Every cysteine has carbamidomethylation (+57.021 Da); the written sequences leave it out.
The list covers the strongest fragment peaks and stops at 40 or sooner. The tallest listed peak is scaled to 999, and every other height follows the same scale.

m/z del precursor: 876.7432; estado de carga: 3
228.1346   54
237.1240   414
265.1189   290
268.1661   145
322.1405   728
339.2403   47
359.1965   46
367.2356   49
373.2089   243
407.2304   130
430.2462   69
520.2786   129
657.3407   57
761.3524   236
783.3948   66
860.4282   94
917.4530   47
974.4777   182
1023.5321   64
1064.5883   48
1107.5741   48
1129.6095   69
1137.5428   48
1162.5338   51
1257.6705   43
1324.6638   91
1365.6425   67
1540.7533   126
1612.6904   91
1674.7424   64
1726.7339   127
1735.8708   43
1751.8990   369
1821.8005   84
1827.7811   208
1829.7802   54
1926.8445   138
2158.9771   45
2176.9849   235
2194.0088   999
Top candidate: TYGLPGIVTNCSNNYGPYHFPEK
Confidence in the match: very strong, 99%
Mods: only the fixed ones
Share of listed intensity explained: 67%
Bonds covered: 13 of 22
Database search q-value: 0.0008
Source protein: dTDP-glucose 4,6-dehydratase (rfbB, A0A7H8UII2)
Organism: Enterobacter cloacae
Precursor neutral mass: 2627.208 Da
Fragment ions:
237.12 → a2
265.12 → b2
268.17 → internal GLP
322.14 → b3
367.24 → internal PGIV
373.21 → y3
520.28 → y4
657.34 → y5
917.45 → y7
974.48 → y8
1137.54 → y9
1612.69 → y13
1726.73 → y14
1827.78 → y15
1926.84 → y16
2176.98 → y19-NH3
2194.01 → y19

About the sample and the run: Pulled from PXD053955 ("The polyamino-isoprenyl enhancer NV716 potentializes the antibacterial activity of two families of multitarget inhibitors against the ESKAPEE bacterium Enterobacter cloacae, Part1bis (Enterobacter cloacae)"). Origin (species): Enterobacter cloacae. The sample: strain: ATCC 23355; material: cell lysate; extract: streptavidin enrichment of click-labelled proteins. Digestion: trypsin. The experiment used Q Exactive Plus as its mass spectrometer. Fragments with a clear isotope pattern were recalculated as singly charged ions.